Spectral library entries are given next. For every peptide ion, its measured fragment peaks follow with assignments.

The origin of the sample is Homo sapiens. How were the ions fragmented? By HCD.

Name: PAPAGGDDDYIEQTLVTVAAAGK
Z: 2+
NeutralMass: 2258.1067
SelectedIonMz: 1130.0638
x: [163.020, 169.098, 186.124, 194.094, 204.135, 212.103, 230.114, 275.172, 307.778, 346.209, 371.375, 398.167, 417.247, 513.199, 610.214, 617.363, 628.224, 715.817, 716.431, 763.340, 796.307, 822.386, 904.366, 930.575, 959.364, 983.388, 1046.020, 1073.485, 1090.046, 1187.674, 1209.310, 1301.781, 1445.581, 1454.810, 1487.599, 1543.743, 1693.861, 1923.941]
RelativeIntensity: [46, 219, 67, 43, 214, 61, 51, 323, 45, 357, 59, 124, 433, 99, 90, 549, 133, 83, 133, 118, 89, 87, 116, 74, 85, 83, 1000, 89, 74, 343, 73, 79, 73, 73, 78, 95, 76, 118]
ann: [null, "b2", "y2-18", null, "y2", "int(QT-18)", "int(QT)", "y3", null, "y4", null, "int(PAGGD)", "y5", "int(PAGGDD)", null, "y7", null, null, "y8", null, "b9", null, null, null, null, null, "y21^2", null, null, "y12", null, null, null, null, null, null, "y16", null]
How sure: 99%

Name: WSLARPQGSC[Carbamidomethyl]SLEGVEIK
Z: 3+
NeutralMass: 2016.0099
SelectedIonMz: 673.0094
x: [110.071, 120.081, 123.381, 124.719, 129.102, 130.066, 130.087, 132.081, 133.043, 136.075, 147.113, 156.080, 159.092, 164.247, 169.979, 170.060, 173.129, 178.084, 201.122, 208.481, 213.650, 219.116, 244.165, 257.092, 260.197, 274.119, 360.027, 361.025, 363.023, 371.228, 389.238, 545.329, 587.280, 664.834, 667.332, 683.326, 742.851, 780.904, 787.447, 800.409, 809.453, 815.910, 816.402, 872.456, 874.483, 915.973, 935.489, 948.486, 1274.343, 1311.104, 1484.692, 1571.729, 1773.184]
RelativeIntensity: [34, 183, 39, 35, 311, 347, 81, 227, 53, 83, 326, 67, 1000, 39, 41, 393, 75, 40, 66, 50, 42, 67, 55, 187, 283, 145, 52, 133, 70, 193, 86, 189, 64, 51, 45, 74, 44, 46, 52, 221, 76, 69, 127, 287, 77, 412, 51, 59, 52, 53, 62, 75, 48]
ann: [null, null, null, null, "y1-18", null, "y1-17", null, "imm C(cam)", null, "y1", null, "imm W", null, null, null, "int(SL-28)", null, "int(SL)", null, null, null, null, null, "y2", "b2", null, null, null, "y3-18", "y3", "y5", null, null, "prec-17^3", null, null, null, "y7", null, null, "y15^2", null, "y16^2", "y8", "y17^2", null, null, null, null, null, null, null]
How sure: 99%

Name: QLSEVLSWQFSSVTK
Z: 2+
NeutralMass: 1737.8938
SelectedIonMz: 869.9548
x: [120.081, 129.102, 147.113, 159.092, 196.144, 197.128, 199.071, 214.155, 216.097, 217.082, 224.139, 225.123, 242.150, 248.160, 311.171, 312.155, 316.150, 329.182, 342.202, 347.230, 423.187, 429.235, 434.259, 440.213, 441.198, 458.224, 469.289, 512.273, 521.293, 529.298, 539.284, 540.267, 557.294, 630.383, 652.370, 653.353, 656.278, 668.361, 677.797, 691.795, 754.410, 755.403, 779.400, 783.855, 796.419, 840.516, 852.444, 860.947, 929.470, 937.573, 982.501, 1008.609, 1009.560, 1053.532, 1069.530, 1121.693, 1157.606, 1182.616, 1281.691, 1283.715, 1382.590, 1410.719, 1497.755, 1499.743]
RelativeIntensity: [100, 148, 131, 105, 118, 229, 162, 521, 105, 211, 117, 121, 394, 190, 92, 166, 163, 102, 85, 69, 225, 85, 167, 197, 293, 187, 227, 107, 243, 80, 165, 252, 153, 71, 97, 76, 109, 308, 391, 447, 209, 72, 95, 81, 281, 173, 77, 562, 124, 627, 368, 169, 191, 83, 1000, 135, 70, 941, 374, 105, 91, 151, 610, 120]
ann: ["imm F", "y1-18", "y1", "imm W", null, null, "int(SE-18)", "a2", null, "int(SE)", "b2-18", "b2-17", "b2", "y2", "b3-18", "b3-17", "int(SEV)", "b3", "int(EVL)", "y3", null, "int(LSEV)", "y4", "b4-18", "b4-17", "b4", null, null, "y5", "a5", "b5-18", "b5-17", "b5", null, "b6-18", "b6-17", null, "y6", null, null, null, null, "y7-17", null, "y7", null, null, "prec-18^2", null, null, "y8", null, null, "b9-18", "y9", null, null, "y10", "y11", null, null, "y12", "y13", null]
How sure: 99%

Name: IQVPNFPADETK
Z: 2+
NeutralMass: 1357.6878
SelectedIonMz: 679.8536
x: [129.103, 131.118, 173.129, 201.124, 208.097, 212.104, 214.155, 225.124, 228.135, 242.150, 248.161, 300.193, 341.219, 350.983, 352.979, 509.747, 524.091, 558.796, 559.281, 592.248, 617.364, 630.736, 642.298, 660.320, 674.700, 699.381, 732.352, 741.363, 768.429, 787.417, 807.393, 826.405, 826.916, 869.933, 919.462, 919.968, 921.443, 989.544, 1001.462, 1018.485, 1031.492, 1117.554]
RelativeIntensity: [16, 54, 104, 82, 16, 23, 27, 79, 17, 1000, 18, 13, 358, 627, 86, 102, 21, 25, 102, 21, 35, 15, 13, 85, 16, 15, 14, 13, 21, 13, 32, 10, 15, 34, 41, 51, 21, 14, 18, 709, 22, 180]
ann: ["y1-18", null, null, null, null, "int(PN)", "a2", "b2-17", "int(QV)", "b2", "y2", null, "b3", null, null, "y9^2", null, null, "y10^2", null, null, null, null, "y6", null, "b6", null, null, null, null, "y7", null, null, null, null, null, null, null, "y9-17", "y9", null, "y10"]
How sure: 99%

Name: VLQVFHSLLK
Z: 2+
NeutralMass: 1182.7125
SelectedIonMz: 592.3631
x: [110.071, 120.081, 129.102, 130.086, 143.118, 147.113, 171.113, 181.097, 183.113, 185.165, 200.139, 201.123, 213.159, 219.149, 231.116, 242.150, 247.144, 248.160, 260.197, 280.165, 285.134, 318.180, 341.218, 355.069, 361.243, 362.170, 451.267, 460.313, 467.239, 475.258, 477.282, 477.776, 485.252, 486.288, 512.264, 525.308, 528.266, 542.830, 546.289, 566.310, 597.372, 598.327, 604.298, 645.362, 675.332, 676.348, 694.363, 695.350, 697.401, 712.378, 726.422, 744.439, 774.403, 807.447, 808.443, 825.455, 843.507, 906.519, 924.522, 953.562, 954.541, 971.564, 1037.614, 1084.651]
RelativeIntensity: [68, 236, 148, 169, 172, 319, 201, 92, 58, 1000, 128, 59, 346, 75, 71, 251, 65, 70, 129, 90, 69, 171, 438, 66, 64, 108, 60, 269, 81, 54, 328, 544, 64, 194, 56, 92, 71, 295, 60, 66, 326, 110, 140, 140, 172, 61, 61, 74, 125, 102, 61, 635, 211, 78, 114, 166, 684, 56, 85, 101, 360, 577, 55, 81]
ann: ["imm H", "imm F", "y1-18", "y1-17", null, "y1", null, null, "int(SL-18)", "a2", null, "int(SL)", "b2", "int(VF-28)", null, "int(LQ)", "int(VF)", null, "y2", null, "int(FH)", null, "b3", null, null, null, "int(HSLL)", "y4", null, null, "y8-18^2", "y8-17^2", "int(FHSL)", "y8^2", "int(QVFH)", null, null, "y9^2", null, null, "y5", null, null, null, null, null, null, null, null, null, null, "y6", null, null, null, null, "y7", "b8-18", "b8", "y8-18", "y8-17", "y8", "b9", "y9"]
How sure: 99%